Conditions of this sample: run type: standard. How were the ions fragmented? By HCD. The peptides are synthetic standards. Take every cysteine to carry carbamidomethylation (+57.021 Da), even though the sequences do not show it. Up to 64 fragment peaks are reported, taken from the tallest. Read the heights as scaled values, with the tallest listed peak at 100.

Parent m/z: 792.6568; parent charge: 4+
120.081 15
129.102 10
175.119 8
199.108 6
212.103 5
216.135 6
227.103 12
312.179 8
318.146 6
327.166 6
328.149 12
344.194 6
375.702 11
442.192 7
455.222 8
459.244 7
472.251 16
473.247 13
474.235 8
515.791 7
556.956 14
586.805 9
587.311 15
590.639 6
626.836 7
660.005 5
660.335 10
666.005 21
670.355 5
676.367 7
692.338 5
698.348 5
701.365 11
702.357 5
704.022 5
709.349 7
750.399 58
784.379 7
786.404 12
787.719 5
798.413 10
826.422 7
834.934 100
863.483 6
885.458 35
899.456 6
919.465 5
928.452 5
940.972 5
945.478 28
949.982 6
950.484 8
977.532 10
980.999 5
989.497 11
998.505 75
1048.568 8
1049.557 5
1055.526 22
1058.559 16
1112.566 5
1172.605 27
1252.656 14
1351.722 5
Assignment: SKQQPTQFINPETPGYVGFANLPNQVHR
Reliability: very high, 99%
Modifications: none; Chemical formula: C142H215N41O42; Bond coverage: 20 of 27; Residues whose order the peaks leave open: S1-K2, P5-T6, G15-Y16, G18-F19, P23-V26
Annotated peaks:
120.081 15 Imm-F
129.102 10 ?
175.119 8 y1
199.108 6 b2-17
212.103 5 internal-NP
216.135 6 b2
227.103 12 internal-PE
312.179 8 y2
318.146 6 internal-PGY
327.166 6 b3-17
328.149 12 internal-PET
344.194 6 b3
375.702 11 y6(2+)
442.192 7 internal-NPET
455.222 8 b4-17
459.244 7 ?
472.251 16 b4
473.247 13 b8(2+)
474.235 8 internal-PTQF
515.791 7 ?
556.956 14 y15(3+)
586.805 9 b10(2+)
587.311 15 ?
590.639 6 y16(3+)
626.836 7 y11(2+)
660.005 5 ?
660.335 10 ?
666.005 21 y18(3+)
670.355 5 b6
676.367 7 y12(2+)
692.338 5 ?
698.348 5 ?
701.365 11 internal-PTQFIN
702.357 5 ?
704.022 5 y19(3+)
709.349 7 ?
750.399 58 y6
784.379 7 ?
786.404 12 y14(2+)
787.719 5 ?
798.413 10 b7
826.422 7 y15-17(2+)
834.934 100 y15(2+)
863.483 6 y7
885.458 35 y16(2+)
899.456 6 y24(3+)
919.465 5 ?
928.452 5 b8-17
940.972 5 y17-18(2+)
945.478 28 b8
949.982 6 y17(2+)
950.484 8 y17(2+) 13C
977.532 10 y8
980.999 5 ?
989.497 11 y18-18(2+)
998.505 75 y18(2+)
1048.568 8 y9
1049.557 5 ?
1055.526 22 y19(2+)
1058.559 16 b9
1112.566 5 ?
1172.605 27 b10
1252.656 14 y11
1351.722 5 y12